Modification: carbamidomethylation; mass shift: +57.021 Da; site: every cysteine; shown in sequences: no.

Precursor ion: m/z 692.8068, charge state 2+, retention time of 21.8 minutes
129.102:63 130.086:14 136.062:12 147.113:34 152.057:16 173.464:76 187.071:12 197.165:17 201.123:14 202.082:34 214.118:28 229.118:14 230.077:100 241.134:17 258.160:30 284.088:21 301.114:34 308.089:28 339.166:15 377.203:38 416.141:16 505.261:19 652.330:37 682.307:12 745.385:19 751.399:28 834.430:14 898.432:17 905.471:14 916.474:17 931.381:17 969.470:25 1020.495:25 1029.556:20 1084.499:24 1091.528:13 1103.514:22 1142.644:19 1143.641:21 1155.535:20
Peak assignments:
y_1: 147.11
y_3: 377.20
y_4: 505.26
y_5: 652.33
y_6: 751.40
y_7: 898.43
y_8: 969.47
y_9: 1084.50
y_10: 1155.54
b_2: 230.08
b_3: 301.11
b_4: 416.14
y_1-H2O: 129.10
y_1-NH3: 130.09
y_7-CH4SO: 834.43
y_8-CH4SO: 905.47
y_9-CH4SO: 1020.50
b_3-NH3: 284.09
a_2: 202.08
int(DA): 187.07
Candidate peptides:
  NDADAM(ox)VFQTEK - 0.99
Mods: oxidation on M6 | Molecular formula: C57H89N15O23S | Calculated mass: 1383.5976 Da | Intensity explained: 58% | Bond coverage: 9 of 11 | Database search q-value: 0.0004 | Residues the ladder does not order: N1-D2, T10-E11

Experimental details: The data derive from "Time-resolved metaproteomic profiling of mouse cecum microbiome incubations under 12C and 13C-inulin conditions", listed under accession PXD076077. Peptides were generated by digestion with trypsin. Instrument = Orbitrap Fusion; fragmentation = HCD.